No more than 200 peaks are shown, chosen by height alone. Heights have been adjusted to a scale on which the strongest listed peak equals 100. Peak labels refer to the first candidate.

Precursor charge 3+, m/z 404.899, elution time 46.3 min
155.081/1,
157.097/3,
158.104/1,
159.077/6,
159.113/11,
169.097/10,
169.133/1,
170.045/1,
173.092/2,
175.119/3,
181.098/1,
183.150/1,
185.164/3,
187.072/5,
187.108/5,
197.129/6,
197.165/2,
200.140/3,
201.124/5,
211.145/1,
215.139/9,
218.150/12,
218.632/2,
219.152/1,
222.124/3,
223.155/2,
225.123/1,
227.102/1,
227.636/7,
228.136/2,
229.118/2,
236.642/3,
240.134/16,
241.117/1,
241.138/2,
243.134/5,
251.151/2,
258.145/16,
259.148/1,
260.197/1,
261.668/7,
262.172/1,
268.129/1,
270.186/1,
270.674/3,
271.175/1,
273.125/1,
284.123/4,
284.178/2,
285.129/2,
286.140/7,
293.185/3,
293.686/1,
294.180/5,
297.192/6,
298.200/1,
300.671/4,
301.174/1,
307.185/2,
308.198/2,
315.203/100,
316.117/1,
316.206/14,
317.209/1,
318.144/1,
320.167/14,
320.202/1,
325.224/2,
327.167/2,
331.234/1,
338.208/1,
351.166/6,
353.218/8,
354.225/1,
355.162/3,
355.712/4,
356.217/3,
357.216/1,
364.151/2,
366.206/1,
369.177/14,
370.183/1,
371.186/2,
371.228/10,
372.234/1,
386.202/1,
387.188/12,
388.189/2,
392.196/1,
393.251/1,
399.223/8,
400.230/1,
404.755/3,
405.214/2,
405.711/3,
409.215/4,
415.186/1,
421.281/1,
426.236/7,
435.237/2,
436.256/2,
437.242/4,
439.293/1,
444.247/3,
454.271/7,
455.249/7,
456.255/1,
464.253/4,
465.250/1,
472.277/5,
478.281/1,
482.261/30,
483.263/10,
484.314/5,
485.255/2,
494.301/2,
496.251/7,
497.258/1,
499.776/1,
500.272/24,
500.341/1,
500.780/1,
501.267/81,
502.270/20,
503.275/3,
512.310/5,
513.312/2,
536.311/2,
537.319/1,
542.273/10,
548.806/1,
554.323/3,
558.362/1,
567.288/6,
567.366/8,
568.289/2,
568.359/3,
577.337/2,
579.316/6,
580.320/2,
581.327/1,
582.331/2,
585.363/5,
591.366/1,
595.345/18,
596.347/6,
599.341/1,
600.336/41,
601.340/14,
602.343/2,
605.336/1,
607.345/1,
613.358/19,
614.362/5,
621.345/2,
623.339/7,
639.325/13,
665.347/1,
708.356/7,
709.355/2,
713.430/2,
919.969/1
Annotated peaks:
ion	m/z
internal-VG	157.097
y3++	158.104
internal-GE-CO	159.077
internal-PA	169.097
internal-GE	187.072
y2-H2O	200.140
y2-NH3	201.124
internal-EI-CO	215.139
y2	218.150
y2 13C	219.152
internal-EI-H2O	225.123
internal-EP	227.102
b2-H2O	240.134
b2-NH3	241.117
b2-H2O 13C	241.138
internal-EI	243.134
b2	258.145
b2 13C	259.148
internal-VGE-H2O	268.129
internal-GEP	284.123
internal-GEP 13C	285.129
internal-VGE	286.140
y3-H2O	297.192
y6++	300.671
y6++ 13C	301.174
b5++	307.185
y3	315.203
y3 13C	316.206
y3 13C2	317.209
internal-EIL-H2O	338.208
internal-KEI-H2O	353.218
internal-KEI-H2O 13C	354.225
internal-GEPA	355.162
internal-EIL	356.217
b3-H2O	369.177
b3-H2O 13C	370.183
internal-KEI	371.228
internal-KEI 13C	372.234
b3	387.188
b3 13C	388.189
parent-NH3+++	399.223
y4-H2O	426.236
y4	444.247
a4	472.277
y9++	478.281
b4-H2O	482.261
b4-H2O 13C	483.263
internal-KEIL	484.314
b4	500.272
y5	501.267
y5 13C	502.270
y5 13C2	503.275
a5	585.363
b5-H2O	595.345
b5-H2O 13C	596.347
y6	600.336
y6 13C	601.340
y6 13C2	602.343
b5	613.358
b5 13C	614.362
Proposed peptide: EKEILVGEPAK
Match confidence: 0.99
Molecular formula: C54H93N13O18
Calculated monoisotopic mass: 1211.6762 Da
Intensity explained: 68%
Backbone bonds with an ion: 8 of 10
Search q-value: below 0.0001
Source protein: Chaperone protein DnaK (dnaK, O67118)
Taxon: Aquifex aeolicus
Measured neutral mass: 1211.675 Da

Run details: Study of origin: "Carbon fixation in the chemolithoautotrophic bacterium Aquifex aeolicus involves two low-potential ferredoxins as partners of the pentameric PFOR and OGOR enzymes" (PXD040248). The sample material stems from Aquifex aeolicus. Recorded for this sample: strain: VF5; material: cells; medium: SME mineral medium with thiosulfate under H2/CO2; time: late exponential phase; extract: total protein extract (5% SDS), S-Trap digestion. Proteins were digested with trypsin. Tandem mass spectra were obtained on Q Exactive by means of HCD fragmentation.